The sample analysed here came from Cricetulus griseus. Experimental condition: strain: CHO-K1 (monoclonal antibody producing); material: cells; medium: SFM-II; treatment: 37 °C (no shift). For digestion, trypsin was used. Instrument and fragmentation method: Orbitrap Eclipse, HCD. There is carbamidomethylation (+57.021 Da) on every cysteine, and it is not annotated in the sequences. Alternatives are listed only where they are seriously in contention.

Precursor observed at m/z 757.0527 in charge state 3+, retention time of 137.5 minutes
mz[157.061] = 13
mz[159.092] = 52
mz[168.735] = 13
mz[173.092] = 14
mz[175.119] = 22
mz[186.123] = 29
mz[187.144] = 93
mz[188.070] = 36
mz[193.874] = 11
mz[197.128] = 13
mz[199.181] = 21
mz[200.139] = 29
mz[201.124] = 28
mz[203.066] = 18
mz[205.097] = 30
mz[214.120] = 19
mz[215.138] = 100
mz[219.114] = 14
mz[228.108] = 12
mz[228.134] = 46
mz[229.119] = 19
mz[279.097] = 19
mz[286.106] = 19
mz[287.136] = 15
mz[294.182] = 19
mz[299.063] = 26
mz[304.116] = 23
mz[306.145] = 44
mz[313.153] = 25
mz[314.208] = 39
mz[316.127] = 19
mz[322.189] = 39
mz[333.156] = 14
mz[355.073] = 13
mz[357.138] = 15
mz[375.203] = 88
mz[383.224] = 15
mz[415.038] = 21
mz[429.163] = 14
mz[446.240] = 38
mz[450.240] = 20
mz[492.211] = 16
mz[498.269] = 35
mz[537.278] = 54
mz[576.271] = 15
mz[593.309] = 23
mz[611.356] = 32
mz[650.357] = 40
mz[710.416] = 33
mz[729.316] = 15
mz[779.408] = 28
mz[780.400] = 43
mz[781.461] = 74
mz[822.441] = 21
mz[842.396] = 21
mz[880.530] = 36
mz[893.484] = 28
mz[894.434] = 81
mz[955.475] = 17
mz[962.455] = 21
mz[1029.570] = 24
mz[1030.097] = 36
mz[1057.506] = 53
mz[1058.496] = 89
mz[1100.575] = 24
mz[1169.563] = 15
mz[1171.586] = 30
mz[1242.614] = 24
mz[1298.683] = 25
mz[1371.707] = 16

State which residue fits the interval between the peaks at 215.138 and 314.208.
The separation is 99.070, consistent with valine (V) at residue mass 99.068.

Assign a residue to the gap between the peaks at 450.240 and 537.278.
The interval measures 87.038 and matches serine (S), residue mass 87.032.

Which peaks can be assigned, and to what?
175.12 -> y1 +R; 322.19 -> y2 +F; 450.24 -> y3 +Q; 537.28 -> y4 +S; 650.36 -> y5 +I; 779.41 -> y6 +E; 894.43 -> y7 +D; 1057.51 -> y8 +Y; 215.14 -> b2 +TL; 314.21 -> b3 +V; 197.13 -> b2-H2O; 187.14 -> a2; 287.14 -> TGQ internal; 159.09 -> imm(W)

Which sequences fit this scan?
- TLVLTGQWEALYDEISQFR: 99%

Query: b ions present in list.
b2 and b3.